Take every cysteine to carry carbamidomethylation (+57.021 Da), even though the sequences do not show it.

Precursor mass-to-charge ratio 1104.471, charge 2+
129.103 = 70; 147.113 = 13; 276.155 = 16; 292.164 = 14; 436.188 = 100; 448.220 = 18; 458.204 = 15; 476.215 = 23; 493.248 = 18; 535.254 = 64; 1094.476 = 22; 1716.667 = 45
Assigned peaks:
y1-H2O: 129.103
y1: 147.113
y2: 276.155
b2: 292.164
y3: 436.188
b4-NH3: 476.215
b4: 493.248
y4: 535.254
y10: 1094.476
Peptide: KYSNPSNCYSGESQAVCEK [probable]
Modifications: only the fixed ones; Formula: C90H138N26O35S2; Calculated monoisotopic mass: 2206.9259 Da; Backbone bonds with an ion: 7 of 18; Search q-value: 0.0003; Organism: Canis lupus; Residues the ladder does not order: K1-Y2, S3-N4, P5-Y9, S10-A15

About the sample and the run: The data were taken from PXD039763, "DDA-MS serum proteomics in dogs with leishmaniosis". Species: Canis lupus familiaris. Experimental condition: material: serum; extract: SCX elution 100 mM NH4HCO3. Digested with trypsin. Spectra were acquired on Q Exactive.